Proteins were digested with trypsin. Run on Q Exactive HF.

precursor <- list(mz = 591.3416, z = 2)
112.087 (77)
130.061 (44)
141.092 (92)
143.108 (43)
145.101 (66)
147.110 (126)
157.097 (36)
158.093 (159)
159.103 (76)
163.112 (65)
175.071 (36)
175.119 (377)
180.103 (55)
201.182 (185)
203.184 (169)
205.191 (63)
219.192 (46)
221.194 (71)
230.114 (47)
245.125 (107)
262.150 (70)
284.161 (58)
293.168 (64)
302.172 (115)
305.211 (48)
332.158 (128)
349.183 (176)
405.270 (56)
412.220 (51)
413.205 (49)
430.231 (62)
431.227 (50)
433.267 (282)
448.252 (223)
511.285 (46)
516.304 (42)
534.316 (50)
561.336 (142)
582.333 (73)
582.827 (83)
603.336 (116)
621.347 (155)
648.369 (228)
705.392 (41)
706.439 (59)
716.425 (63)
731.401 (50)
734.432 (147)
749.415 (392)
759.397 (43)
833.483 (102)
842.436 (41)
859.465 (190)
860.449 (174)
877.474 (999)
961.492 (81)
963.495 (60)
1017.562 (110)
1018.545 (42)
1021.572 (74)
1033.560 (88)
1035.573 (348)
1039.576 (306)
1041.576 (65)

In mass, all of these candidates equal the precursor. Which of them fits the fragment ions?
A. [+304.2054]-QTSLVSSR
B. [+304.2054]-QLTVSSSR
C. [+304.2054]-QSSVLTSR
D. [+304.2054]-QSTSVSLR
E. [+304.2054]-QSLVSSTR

A fits best.

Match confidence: secure, 99%
Labelled peaks: y7+ 749.42; y1+ 175.12; b1+ 433.27; y6+ 648.37; y4+ 448.25; y3+ 349.18; y1-NH3+ 158.09; b3+ 621.35; b4+ 734.43; y5+ 561.34; y3-NH3+ 332.16; b3-H2O+ 603.34; int. TSL 302.17; y2-NH3+ 245.13; p-NH3++ 582.83; immonium R-NH3 112.09; p-H2O++ 582.33; y2+ 262.15; b4-H2O+ 716.43; a4+ 706.44; int. TSL-H2O 284.16; y7-H2O+ 731.40; y4-NH3+ 431.23; b2+ 534.32; intact tag 305.21; b2-H2O+ 516.30; int. SS 175.07